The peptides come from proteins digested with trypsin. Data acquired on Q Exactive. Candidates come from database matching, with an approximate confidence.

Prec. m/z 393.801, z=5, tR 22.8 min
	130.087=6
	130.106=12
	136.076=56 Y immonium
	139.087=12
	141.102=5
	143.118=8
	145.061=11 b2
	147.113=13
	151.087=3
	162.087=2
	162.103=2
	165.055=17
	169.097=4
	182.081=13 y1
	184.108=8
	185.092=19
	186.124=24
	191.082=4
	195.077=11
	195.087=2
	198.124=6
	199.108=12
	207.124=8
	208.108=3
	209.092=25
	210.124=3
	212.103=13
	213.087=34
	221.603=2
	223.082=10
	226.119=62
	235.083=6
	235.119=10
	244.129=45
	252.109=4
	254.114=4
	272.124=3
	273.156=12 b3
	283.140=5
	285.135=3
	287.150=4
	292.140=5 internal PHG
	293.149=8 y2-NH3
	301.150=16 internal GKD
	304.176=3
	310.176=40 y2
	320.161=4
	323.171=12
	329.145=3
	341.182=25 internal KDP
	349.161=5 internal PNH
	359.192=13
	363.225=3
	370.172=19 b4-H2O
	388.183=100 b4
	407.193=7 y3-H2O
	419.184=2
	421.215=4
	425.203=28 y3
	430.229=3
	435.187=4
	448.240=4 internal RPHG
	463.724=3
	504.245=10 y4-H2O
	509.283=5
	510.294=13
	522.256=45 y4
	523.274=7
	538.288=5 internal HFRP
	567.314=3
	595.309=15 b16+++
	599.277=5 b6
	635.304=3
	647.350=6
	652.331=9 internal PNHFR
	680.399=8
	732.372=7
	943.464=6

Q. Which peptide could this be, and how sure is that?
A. SGKDPNHFRPHGLPDKY (0.99)

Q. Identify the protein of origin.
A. Serum amyloid A protein (SAA1, P19857), residues 94 to 110 (other genes whose proteins hold it: 1).

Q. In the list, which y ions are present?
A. y1, y2, y3 and y4.

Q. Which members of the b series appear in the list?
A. b2, b3, b4, b6 and b16.

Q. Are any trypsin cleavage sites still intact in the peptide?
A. 2 found, after K3 and K16.